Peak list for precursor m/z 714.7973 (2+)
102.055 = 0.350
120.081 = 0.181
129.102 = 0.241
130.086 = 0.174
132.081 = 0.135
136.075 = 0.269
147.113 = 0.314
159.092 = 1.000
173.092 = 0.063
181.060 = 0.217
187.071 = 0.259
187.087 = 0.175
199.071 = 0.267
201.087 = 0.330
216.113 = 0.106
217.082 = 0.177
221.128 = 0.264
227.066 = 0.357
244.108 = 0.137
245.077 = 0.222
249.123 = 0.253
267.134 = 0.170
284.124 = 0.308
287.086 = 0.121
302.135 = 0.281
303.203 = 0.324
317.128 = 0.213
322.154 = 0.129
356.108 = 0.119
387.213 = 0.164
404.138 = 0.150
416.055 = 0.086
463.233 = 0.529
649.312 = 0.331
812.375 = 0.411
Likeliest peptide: EDEGWYWC[Carbamidomethyl]GVK (0.99)
PTMs: carbamidomethylation on C8
Elemental formula: C65H85N15O20S
Error: -1.1 ppm
Explained intensity: 64%
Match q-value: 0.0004
Source protein: Polymeric immunoglobulin receptor (Pigr, P15083)
Protein's organism: Rattus norvegicus
Neutral mass: 1427.580 Da
Residues the ladder does not order: E1-D2, E3-W5, G9-V10
Marked peaks:
m/z 102.055: a1+
m/z 129.102: y1-H2O+
m/z 130.086: y1-NH3+
m/z 136.075: Imm-Y
m/z 147.113: y1+
m/z 159.092: Imm-W
m/z 187.071: internal EG
m/z 216.113: internal GW-CO
m/z 217.082: a2+
m/z 227.066: b2-H2O+
m/z 244.108: internal GW
m/z 245.077: b2+
m/z 303.203: y3+
m/z 317.128: internal C[Carbamidomethyl]GV
m/z 356.108: b3-H2O+
m/z 404.138: internal WC[Carbamidomethyl]G
m/z 463.233: y4+
m/z 649.312: y5+
m/z 812.375: y6+

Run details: The sample derives from Rattus norvegicus. Conditions of this sample: method: nanoLC-MS/MS, data-dependent acquisition, label-free. Protease: trypsin.